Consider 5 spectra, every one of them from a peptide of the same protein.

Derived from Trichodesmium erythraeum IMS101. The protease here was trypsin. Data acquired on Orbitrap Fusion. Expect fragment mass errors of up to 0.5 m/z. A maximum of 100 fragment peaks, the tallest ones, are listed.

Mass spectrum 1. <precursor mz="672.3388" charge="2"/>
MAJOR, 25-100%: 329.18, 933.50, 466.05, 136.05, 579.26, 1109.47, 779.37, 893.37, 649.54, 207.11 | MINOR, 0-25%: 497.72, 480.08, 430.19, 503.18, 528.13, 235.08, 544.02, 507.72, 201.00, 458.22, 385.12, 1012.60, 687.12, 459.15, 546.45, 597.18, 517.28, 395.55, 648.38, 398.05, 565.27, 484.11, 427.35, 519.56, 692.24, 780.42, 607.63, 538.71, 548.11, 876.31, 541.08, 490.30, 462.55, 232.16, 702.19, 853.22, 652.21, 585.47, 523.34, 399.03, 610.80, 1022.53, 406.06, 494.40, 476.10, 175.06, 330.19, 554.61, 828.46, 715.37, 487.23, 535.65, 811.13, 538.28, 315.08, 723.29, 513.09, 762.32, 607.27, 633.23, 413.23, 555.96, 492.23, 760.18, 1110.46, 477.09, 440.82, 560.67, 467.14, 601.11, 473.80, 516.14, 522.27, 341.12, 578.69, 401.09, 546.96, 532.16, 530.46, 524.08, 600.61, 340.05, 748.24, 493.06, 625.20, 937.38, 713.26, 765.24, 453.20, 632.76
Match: AYSENSLLHPGR
Estimated probability: 0.99
Fragment assignments: 136.05 [immonium Y]; 175.06 [y1+]; 207.11 [a2+]; 232.16 [y2+]; 235.08 [b2+]; 329.18 [y3+]; 466.05 [y4+]; 467.14 [y4+ 13C]; 548.11 [b5-NH3+]; 565.27 [b5+]; 579.26 [y5+]; 652.21 [b6+]; 748.24 [b7-NH3+]; 762.32 [y7-NH3+]; 765.24 [b7+]; 779.37 [y7+]; 780.42 [y7+ 13C]; 893.37 [y8+]; 1022.53 [y9+]; 1109.47 [y10+]; 1110.46 [y10+ 13C]

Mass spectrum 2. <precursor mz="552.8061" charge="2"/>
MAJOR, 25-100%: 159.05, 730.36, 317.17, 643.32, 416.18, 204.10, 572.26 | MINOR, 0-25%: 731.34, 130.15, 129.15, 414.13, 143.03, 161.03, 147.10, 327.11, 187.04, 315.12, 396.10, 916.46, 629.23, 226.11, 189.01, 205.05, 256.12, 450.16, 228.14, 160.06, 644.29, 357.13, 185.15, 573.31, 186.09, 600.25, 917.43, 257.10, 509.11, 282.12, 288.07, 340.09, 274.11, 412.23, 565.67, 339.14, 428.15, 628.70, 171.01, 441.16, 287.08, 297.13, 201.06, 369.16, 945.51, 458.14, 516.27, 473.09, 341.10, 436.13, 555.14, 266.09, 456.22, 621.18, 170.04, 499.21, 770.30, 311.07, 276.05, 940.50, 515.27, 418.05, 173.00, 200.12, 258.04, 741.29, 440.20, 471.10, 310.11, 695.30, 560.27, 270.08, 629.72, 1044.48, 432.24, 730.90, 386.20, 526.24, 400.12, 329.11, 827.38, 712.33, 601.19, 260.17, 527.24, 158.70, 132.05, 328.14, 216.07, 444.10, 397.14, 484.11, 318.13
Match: STWSAGVVLGK
Estimated probability: 0.99
Fragment assignments: 147.10 [y1+]; 159.05 [immonium W]; 161.03 [a2+]; 171.01 [b2-H2O+]; 187.04 [y2-NH3+]; 189.01 [b2+]; 204.10 [y2+]; 317.17 [y3+]; 357.13 [b3-H2O+]; 416.18 [y4+]; 444.10 [b4-H2O+]; 515.27 [y5+]; 572.26 [y6+]; 573.31 [y6+ 13C]; 643.32 [y7+]; 644.29 [y7+ 13C]; 712.33 [y8-H2O+]; 730.36 [y8+]; 770.30 [b8-H2O+]; 916.46 [y9+]; 917.43 [y9+ 13C]; 940.50 [b10-H2O+]

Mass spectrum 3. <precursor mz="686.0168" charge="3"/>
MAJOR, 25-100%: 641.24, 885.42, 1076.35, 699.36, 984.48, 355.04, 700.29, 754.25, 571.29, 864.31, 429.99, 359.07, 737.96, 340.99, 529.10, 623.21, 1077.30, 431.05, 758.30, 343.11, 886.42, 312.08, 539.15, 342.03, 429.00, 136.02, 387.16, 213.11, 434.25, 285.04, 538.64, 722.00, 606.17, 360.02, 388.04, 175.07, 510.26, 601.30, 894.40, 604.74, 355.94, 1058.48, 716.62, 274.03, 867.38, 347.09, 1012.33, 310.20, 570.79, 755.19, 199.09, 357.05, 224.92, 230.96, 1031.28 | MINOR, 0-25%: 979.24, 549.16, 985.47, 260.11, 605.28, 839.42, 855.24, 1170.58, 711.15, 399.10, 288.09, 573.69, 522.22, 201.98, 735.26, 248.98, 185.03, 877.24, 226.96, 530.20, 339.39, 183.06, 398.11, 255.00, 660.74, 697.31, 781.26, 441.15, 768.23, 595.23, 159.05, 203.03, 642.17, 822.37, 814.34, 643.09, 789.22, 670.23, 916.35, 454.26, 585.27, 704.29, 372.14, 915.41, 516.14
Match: IPDVSEILIPDEEGDSSIK
Estimated probability: 0.99
Fragment assignments: 183.06 [a2+]; 260.11 [y2+]; 347.09 [y3+]; 434.25 [y4+]; 538.64 [y10++]; 549.16 [y5+]; 595.23 [y11++]; 606.17 [y6+]; 623.21 [b6-H2O+]; 641.24 [b6+]; 642.17 [b6+ 13C]; 735.26 [y7+]; 754.25 [b7+ or b14++]; 839.42 [a8+]; 855.24 [b16++]; 864.31 [y8+]; 867.38 [b8+]; 979.24 [y9+]; 1076.35 [y10+]; 1077.30 [y10+ 13C]

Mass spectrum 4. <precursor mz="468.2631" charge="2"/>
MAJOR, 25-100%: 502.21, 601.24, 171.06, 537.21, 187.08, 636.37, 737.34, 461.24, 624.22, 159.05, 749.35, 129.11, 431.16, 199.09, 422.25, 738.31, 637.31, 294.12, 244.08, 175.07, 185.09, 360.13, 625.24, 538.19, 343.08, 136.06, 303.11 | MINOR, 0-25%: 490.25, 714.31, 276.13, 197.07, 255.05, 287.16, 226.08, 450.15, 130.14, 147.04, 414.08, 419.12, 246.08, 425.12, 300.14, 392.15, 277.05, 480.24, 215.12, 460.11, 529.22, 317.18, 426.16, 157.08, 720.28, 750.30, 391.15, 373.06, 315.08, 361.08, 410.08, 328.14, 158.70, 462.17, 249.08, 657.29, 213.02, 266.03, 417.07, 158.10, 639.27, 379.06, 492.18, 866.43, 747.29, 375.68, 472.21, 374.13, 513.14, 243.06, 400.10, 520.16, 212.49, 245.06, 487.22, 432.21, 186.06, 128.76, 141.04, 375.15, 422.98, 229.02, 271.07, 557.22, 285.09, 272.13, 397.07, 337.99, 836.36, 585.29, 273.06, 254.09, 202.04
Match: DALVDKFK
Estimated probability: 0.99
Fragment assignments: 129.11 [y1-H2O+]; 147.04 [y1+]; 159.05 [a2+]; 187.08 [b2+]; 276.13 [y2-H2O+]; 294.12 [y2+]; 300.14 [b3+]; 422.25 [y3+]; 537.21 [y4+]; 538.19 [y4+ 13C]; 636.37 [y5+]; 637.31 [y5+ 13C]; 749.35 [y6+]; 750.30 [y6+ 13C]

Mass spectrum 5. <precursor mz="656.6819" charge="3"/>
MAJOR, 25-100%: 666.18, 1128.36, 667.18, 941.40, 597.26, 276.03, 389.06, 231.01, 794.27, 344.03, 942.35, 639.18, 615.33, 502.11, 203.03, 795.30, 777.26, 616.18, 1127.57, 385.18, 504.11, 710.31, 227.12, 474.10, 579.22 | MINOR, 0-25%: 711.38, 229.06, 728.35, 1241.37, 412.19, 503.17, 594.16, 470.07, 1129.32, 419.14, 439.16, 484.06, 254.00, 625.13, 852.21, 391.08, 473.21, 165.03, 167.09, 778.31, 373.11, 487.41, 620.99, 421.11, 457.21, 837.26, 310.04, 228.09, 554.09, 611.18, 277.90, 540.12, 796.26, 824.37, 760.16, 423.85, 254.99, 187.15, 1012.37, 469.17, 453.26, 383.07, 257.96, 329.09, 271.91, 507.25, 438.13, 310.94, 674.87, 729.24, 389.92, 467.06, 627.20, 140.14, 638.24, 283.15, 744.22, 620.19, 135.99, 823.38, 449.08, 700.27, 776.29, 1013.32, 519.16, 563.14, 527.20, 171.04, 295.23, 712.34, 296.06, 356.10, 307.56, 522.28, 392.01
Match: TELLTGLIDAFQYNLEK
Estimated probability: 0.99
Fragment assignments: 135.99 [immonium Y]; 203.03 [a2+]; 231.01 [b2+]; 276.03 [y2+]; 344.03 [b3+]; 389.06 [y3+]; 389.92 [y3+ 13C]; 421.11 [b8++]; 439.16 [b4-H2O+]; 457.21 [b4+]; 503.17 [y4+]; 597.26 [b6-H2O+]; 615.33 [b6+]; 620.99 [y10++]; 666.18 [y5+]; 700.27 [a7+]; 710.31 [b7-H2O+]; 728.35 [b7+]; 729.24 [b7+ 13C]; 776.29 [y6-H2O+]; 777.26 [y6-NH3+]; 778.31 [y6-NH3+ 13C]; 794.27 [y6+]; 823.38 [b8-H2O+]; 941.40 [y7+]; 942.35 [y7+ 13C]; 1012.37 [y8+]

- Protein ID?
  Phenylalanine--tRNA ligase beta subunit (pheT, Q113M0).

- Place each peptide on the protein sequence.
  STWSAGVVLGK (39-49), IPDVSEILIPDEEGDSSIK (191-209), TELLTGLIDAFQYNLEK (566-582), AYSENSLLHPGR (653-664), DALVDKFK (805-812).

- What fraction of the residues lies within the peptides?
  Out of 817 residues, 67; that is 8%.